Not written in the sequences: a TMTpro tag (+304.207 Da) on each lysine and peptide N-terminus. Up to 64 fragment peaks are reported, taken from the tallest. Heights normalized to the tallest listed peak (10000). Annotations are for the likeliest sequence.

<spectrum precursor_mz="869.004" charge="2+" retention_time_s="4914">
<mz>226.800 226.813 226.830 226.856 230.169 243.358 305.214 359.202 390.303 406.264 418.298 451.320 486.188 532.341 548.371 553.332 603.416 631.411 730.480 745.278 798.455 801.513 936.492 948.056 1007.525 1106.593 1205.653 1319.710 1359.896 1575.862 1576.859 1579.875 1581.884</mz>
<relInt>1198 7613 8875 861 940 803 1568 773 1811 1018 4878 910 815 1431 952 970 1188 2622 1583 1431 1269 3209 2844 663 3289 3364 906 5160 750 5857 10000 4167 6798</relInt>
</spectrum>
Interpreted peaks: 359.202 y3 +SPR, 936.492 y8, 1007.525 y9 +A, 1106.593 y10 +V, 1205.653 y11 +V, 1319.710 y12 +N, 418.298 b1 +I, 532.341 b2 +N, 631.411 b3 +V, 730.480 b4 +V, 801.513 b5 +A, 390.303 a1, 603.416 a3, 305.214 cleaved tag
Interpretation: INVVAPAYFVSPR
Est. probability: 99%
Modified residues: only the fixed ones; Formula: C76[13C]7H130N18[15N]2O20; Share of listed intensity explained: 38%; Bond coverage: 6 of 12; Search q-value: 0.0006; Protein match: Uncharacterized protein (Bd3026, Q6MIW9); Location: 1438-1450

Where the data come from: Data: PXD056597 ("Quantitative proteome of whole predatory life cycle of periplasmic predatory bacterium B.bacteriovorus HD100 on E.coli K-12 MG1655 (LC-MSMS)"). Sample from Bdellovibrio bacteriovorus HD100. Conditions of this sample: strain: HD100 and K-12 MG1655; material: cell pellet; genotype: wild type; medium: Ca/HEPES buffer. Protease: trypsin. The experiment used Orbitrap Fusion Lumos as its mass spectrometer.